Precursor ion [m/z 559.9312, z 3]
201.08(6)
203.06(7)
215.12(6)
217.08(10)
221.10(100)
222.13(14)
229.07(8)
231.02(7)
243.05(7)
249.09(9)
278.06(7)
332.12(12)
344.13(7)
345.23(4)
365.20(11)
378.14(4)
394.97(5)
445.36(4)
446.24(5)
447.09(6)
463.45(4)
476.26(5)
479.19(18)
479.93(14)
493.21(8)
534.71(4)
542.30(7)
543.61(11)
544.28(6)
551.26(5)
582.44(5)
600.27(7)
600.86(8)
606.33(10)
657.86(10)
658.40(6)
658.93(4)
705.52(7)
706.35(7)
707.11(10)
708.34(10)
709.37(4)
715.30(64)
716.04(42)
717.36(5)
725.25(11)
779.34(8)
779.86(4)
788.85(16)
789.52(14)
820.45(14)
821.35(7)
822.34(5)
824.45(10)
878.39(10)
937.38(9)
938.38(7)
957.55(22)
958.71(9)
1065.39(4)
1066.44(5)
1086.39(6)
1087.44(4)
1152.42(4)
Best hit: TFDDLEHDVIQSMK
Probability: 99%
Formula: C72H112N18O26S
Backbone bonds with an ion: 11 of 13
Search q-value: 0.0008
Precursor neutral mass: 1676.772 Da
Specificity: one end was not made by the enzyme
Marked peaks:
201.08(6) (n/a)
203.06(7) (n/a)
215.12(6) (n/a)
217.08(10) (n/a)
221.10(100) (a2)
222.13(14) (n/a)
229.07(8) (n/a)
231.02(7) (n/a)
243.05(7) (n/a)
249.09(9) (b2)
278.06(7) (y2)
332.12(12) (n/a)
344.13(7) (n/a)
345.23(4) (n/a)
365.20(11) (y3)
378.14(4) (n/a)
394.97(5) (n/a)
445.36(4) (n/a)
446.24(5) (n/a)
447.09(6) (n/a)
463.45(4) (n/a)
476.26(5) (y4-17)
479.19(18) (b4)
479.93(14) (n/a)
493.21(8) (y4)
534.71(4) (n/a)
542.30(7) (n/a)
543.61(11) (y9^2)
544.28(6) (n/a)
551.26(5) (n/a)
582.44(5) (n/a)
600.27(7) (y10^2)
600.86(8) (n/a)
606.33(10) (y5)
657.86(10) (n/a)
658.40(6) (n/a)
658.93(4) (n/a)
705.52(7) (y6)
706.35(7) (y12-18^2)
707.11(10) (n/a)
708.34(10) (n/a)
709.37(4) (n/a)
715.30(64) (y12^2)
716.04(42) (n/a)
717.36(5) (n/a)
725.25(11) (n/a)
779.34(8) (n/a)
779.86(4) (n/a)
788.85(16) (y13^2)
789.52(14) (n/a)
820.45(14) (y7)
821.35(7) (y7 13C)
822.34(5) (n/a)
824.45(10) (n/a)
878.39(10) (n/a)
937.38(9) (n/a)
938.38(7) (n/a)
957.55(22) (y8)
958.71(9) (y8 13C)
1065.39(4) (n/a)
1066.44(5) (n/a)
1086.39(6) (n/a)
1087.44(4) (n/a)
1152.42(4) (n/a)

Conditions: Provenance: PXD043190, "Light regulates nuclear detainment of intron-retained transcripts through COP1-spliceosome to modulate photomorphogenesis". Organism: Arabidopsis thaliana. Sample conditions: genotype: DCS6 overexpression (YFP tag); treatment: immunoprecipitation bait DCS6 (YFP tag). Proteolysis was carried out with trypsin. These are HCD spectra acquired on Orbitrap Fusion. Fragment masses are of low resolution, good to about 0.5 m/z.